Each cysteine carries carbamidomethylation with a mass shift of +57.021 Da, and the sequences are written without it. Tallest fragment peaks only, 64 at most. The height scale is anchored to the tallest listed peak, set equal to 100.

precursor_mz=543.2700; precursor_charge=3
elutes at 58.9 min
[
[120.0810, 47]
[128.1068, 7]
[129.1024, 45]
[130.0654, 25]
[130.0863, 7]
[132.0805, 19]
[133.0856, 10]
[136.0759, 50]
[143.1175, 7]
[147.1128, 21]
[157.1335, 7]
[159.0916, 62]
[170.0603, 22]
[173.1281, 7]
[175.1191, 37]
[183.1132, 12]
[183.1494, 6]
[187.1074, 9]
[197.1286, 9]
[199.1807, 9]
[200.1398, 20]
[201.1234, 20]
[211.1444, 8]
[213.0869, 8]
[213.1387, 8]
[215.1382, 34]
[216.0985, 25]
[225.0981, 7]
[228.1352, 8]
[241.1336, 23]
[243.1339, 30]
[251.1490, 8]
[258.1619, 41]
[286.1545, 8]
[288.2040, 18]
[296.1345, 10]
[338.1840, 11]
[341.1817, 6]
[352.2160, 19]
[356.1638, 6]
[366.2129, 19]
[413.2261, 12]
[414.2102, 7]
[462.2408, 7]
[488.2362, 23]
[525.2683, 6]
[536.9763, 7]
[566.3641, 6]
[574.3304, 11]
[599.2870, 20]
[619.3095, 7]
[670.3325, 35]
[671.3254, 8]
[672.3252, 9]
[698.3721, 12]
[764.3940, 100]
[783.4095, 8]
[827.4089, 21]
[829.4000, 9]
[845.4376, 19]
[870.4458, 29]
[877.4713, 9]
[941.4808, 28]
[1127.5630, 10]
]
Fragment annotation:
y1 175.1191
y3 413.2261
y5 599.2870
y6 670.3325
y7 783.4095
y8 870.4458
y9 941.4808
y10 1127.5630
b2 286.1545
y9-H2O++ 462.2408
y11-H2O++ 619.3095
a2 258.1619
immonium W 159.0916
Ranking:
* WVSQWASLAAN(+0.98)HTR: strong
Modifications: deamidation on N11 | Molecular formula: C73H106N22O21 | Mass error: -1.3 ppm | Backbone bonds with an ion: 9 of 13 | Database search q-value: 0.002 | Residues the ladder does not order: W1-V2, S3-Q4, A10-N11, H12-T13

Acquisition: Species in the dataset: Homo sapiens and Mus musculus. Conditions of this sample: material: fetal cortex; time: third trimester; extract: postsynaptic density fraction. The digest was prepared with trypsin. Spectra from Q Exactive, fragmentation method HCD.